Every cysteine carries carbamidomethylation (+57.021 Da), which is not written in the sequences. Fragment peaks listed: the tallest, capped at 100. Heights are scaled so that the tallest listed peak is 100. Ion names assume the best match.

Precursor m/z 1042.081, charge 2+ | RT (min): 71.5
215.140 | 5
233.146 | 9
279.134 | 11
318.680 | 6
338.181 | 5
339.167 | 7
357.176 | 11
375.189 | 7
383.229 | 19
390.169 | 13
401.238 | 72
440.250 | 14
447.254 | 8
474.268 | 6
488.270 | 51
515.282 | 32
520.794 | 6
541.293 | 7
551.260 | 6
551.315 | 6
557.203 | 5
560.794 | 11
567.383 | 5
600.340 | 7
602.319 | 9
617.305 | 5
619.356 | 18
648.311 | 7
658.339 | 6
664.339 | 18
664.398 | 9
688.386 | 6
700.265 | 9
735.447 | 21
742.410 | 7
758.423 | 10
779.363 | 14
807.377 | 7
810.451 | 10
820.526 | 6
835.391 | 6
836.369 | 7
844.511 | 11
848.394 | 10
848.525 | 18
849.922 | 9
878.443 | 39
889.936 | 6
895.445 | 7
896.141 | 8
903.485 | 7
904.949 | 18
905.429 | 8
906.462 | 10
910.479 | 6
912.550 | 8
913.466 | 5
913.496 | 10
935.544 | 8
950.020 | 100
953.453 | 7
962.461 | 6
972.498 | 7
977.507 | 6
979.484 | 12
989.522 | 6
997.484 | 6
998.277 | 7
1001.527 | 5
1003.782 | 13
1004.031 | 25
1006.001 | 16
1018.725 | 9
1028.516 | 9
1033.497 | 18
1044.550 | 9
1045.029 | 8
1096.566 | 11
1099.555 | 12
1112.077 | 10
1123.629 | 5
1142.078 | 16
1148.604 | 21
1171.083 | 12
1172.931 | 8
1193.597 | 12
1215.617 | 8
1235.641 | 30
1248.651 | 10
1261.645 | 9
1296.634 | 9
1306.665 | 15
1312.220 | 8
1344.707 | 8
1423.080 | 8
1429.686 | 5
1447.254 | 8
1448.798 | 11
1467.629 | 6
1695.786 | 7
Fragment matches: 338.181 [y2], 383.229 [b4], 440.250 [b5], 551.315 [PTGPVV internal], 619.356 [y5], 735.447 [b8], 820.526 [a9], 848.525 [b9], 950.020 [y18++], 1148.604 [y10], 1235.641 [y11]
Possible sequences:
1) ALPTGPVVISPDGLFPALYR (confidence 0.90)
Chemical formula: C99H155N23O26
Share of listed intensity explained: 21%
Bond coverage: 8 of 19
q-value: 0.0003
Order not fixed by the main ion series: A1-L2, P3-T4, P6-V8, P11-F15, P16-L18, Y19-R20

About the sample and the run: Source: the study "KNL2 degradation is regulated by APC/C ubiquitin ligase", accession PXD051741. The sample analysed here came from Arabidopsis thaliana. Conditions of this sample: extract: IgG bead affinity purification, in-gel tryptic digest. Proteins were digested with trypsin. Instrument | maXis.